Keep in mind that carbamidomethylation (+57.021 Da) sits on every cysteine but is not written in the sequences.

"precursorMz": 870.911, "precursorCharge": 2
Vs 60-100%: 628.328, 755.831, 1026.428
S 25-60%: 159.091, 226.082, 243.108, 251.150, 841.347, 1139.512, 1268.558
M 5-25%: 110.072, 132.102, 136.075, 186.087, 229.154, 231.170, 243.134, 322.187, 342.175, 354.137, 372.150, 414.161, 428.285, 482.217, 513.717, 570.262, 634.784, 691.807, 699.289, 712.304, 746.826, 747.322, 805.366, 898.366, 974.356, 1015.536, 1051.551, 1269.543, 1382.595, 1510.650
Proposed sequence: LHACTEEGQLENQVI
Confidence in the match: high
Other contenders: nothing close
Modified residues: only the fixed ones
Formula: C72H117N21O27S
Cleavages seen: 12 of 14
Protein: Sorting nexin-27 (SNX27, Q96L92)
Neutral mass: 1739.807 Da
Order not fixed by the main ion series: L1-H2, T5-E6
Explained peaks:
m/z 1026.428: b9
m/z 755.831: b13(2+)
m/z 1139.512: b10
m/z 1268.558: b11
m/z 243.108: int. NQ
m/z 251.150: b2
m/z 841.347: b7
m/z 747.322: b13-NH3(2+)
m/z 513.717: b9(2+)
m/z 712.304: b6
m/z 570.262: b10(2+)
m/z 243.134: int. LE
m/z 231.170: y2
m/z 322.187: b3
m/z 342.175: int. NQV
m/z 1382.595: b12
m/z 634.784: b11(2+)
m/z 372.150: int. ENQ
m/z 691.807: b12(2+)
m/z 898.366: b8
m/z 482.217: b4
m/z 1510.650: b13
m/z 746.826: b13-H2O(2+)
m/z 186.087: int. GQ
m/z 354.137: int. ENQ-H2O
m/z 132.102: y1
m/z 805.366: b14(2+)
m/z 110.072: imm(H)

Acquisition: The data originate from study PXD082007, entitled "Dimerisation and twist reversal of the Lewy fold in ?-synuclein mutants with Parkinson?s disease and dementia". organism=Homo sapiens. Sample details: material: brain; extract: sarkosyl-insoluble fraction; method: label-free LC-MS/MS, Q Exactive Plus. Cleavage enzyme: trypsin. Which fragmentation method? HCD.